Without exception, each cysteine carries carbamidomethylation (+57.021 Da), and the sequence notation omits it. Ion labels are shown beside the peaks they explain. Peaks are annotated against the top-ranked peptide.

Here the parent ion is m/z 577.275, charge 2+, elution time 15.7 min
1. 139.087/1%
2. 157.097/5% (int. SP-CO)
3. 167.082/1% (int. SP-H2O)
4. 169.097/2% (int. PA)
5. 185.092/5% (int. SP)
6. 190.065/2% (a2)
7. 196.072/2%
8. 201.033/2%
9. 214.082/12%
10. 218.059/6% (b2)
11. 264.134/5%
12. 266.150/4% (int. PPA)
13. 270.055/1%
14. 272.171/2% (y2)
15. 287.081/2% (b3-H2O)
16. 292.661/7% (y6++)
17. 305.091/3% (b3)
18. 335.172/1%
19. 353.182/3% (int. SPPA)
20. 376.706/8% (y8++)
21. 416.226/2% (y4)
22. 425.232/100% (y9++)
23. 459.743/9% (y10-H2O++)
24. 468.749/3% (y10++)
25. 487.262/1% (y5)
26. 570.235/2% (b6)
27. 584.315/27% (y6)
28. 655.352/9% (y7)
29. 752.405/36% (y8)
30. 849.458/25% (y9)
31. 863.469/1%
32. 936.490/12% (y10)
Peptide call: GCSPPAPAGSPR
Assignment confidence: secure, 99%
Other candidates: none in contention
Calculated monoisotopic mass: 1152.5346 Da
Backbone bonds with an ion: 8 of 11
Observed mass: 1152.535 Da
Stretches of unproven order: G1-C2, G9-S10, P11-R12

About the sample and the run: Fragmented using HCD. Material: synthetic peptides.